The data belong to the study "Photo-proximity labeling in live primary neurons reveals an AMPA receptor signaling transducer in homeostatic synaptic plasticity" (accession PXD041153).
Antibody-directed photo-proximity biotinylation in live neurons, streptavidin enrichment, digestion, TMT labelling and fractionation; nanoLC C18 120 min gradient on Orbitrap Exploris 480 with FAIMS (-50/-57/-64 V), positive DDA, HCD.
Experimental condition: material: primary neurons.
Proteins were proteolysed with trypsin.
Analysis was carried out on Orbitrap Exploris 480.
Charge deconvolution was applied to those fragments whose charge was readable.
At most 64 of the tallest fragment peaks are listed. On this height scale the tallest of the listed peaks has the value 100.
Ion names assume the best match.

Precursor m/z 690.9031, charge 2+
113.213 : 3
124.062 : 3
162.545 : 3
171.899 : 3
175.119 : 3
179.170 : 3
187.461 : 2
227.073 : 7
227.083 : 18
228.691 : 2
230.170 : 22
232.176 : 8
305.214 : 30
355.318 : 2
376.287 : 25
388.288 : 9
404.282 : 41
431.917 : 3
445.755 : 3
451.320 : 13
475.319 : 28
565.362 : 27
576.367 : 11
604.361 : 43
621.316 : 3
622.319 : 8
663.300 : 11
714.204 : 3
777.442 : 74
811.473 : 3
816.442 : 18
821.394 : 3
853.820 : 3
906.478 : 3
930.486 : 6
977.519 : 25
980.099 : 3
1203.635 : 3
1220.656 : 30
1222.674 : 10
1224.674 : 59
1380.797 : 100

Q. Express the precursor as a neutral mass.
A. It comes to 1379.792 Da, via (m/z − 1.00728) × 2.

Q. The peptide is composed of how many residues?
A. 7 amino acid residues.

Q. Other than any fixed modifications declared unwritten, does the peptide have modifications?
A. Yes, report a TMTpro tag on the N-terminus and a TMTpro tag on K7.

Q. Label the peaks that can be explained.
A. 451.32 = y1 +K(+304.21), 565.36 = y2 +N, 777.44 = y4 +PD, 906.48 = y5 +E, 977.52 = y6 +A, 404.28 = b1 +(+304.21)-V, 475.32 = b2 +A, 604.36 = b3 +E, 816.44 = b5 +PD, 930.49 = b6 +N, 376.29 = a1, 576.37 = a3, 1380.80 = parent, 305.21 = whole tag

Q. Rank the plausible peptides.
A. (+304.21)-VAEPDNK(+304.21) (confidence 95%)

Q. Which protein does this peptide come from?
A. DNA topoisomerase 1 (Top1, Q9WUL0), residues 187 to 193 (not unique: other genes encoding it, 1).

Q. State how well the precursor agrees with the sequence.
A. The m/z calculates to 690.9026, so the error is +0.8 ppm.

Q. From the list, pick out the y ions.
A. y1, y2, y4, y5 and y6.

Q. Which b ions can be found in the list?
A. b1, b2, b3, b5 and b6.